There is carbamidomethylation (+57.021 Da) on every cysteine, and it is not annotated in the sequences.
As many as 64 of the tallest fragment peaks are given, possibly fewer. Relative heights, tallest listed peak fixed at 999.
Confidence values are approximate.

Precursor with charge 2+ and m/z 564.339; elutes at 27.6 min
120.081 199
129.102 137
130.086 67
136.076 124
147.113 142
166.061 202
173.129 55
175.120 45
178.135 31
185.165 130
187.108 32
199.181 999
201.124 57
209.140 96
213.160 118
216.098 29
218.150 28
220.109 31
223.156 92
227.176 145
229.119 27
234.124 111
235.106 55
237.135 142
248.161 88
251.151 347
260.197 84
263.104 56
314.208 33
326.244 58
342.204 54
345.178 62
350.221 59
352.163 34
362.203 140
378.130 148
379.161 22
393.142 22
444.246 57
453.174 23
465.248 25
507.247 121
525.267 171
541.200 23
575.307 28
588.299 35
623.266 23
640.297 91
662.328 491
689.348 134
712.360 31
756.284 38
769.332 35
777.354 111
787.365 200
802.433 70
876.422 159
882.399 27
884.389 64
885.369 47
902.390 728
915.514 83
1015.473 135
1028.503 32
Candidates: {"LVLITGSPEAK": "90%"}
Elemental formula: C51H90N12O16
Monoisotopic mass: 1126.6598 Da
Share of listed intensity explained: 16%
Backbone bonds with an ion: 7 of 10
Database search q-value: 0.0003
Measured neutral mass: 1126.663 Da
Residues whose order the peaks leave open: L1-V2, G6-S7, P8-E9
Labelled peaks: {"129.102": "y1-H2O", "130.086": "y1-NH3", "147.113": "y1", "185.165": "a2", "201.124": "y2-NH3", "213.160": "b2", "218.150": "y2", "326.244": "b3", "345.178": "y7++", "444.246": "y4", "588.299": "y6", "689.348": "y7", "802.433": "y8", "915.514": "y9"}
Probably mixed in: LIDFDYNTK, charge 2, m/z 564.78; its peaks: b2 227.176, y2 248.161, b3 342.204, y3 362.203, y4 525.267, y5 640.297, y6 787.365, y7 902.390, y8 1015.473

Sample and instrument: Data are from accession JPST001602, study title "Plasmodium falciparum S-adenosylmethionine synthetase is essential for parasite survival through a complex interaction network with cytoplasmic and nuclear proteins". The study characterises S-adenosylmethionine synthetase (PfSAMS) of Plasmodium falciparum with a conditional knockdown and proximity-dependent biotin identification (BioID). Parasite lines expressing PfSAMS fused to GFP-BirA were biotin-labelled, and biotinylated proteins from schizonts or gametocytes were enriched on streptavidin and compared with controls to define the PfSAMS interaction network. Sample conditions: organism: Plasmodium falciparum; strain: NF54; extract: streptavidin pull-down of biotinylated proteins; method: nanoLC-MS/MS Orbitrap Exploris 480 DDA positive mode. The proteins were cleaved with trypsin. How were the ions fragmented? By HCD.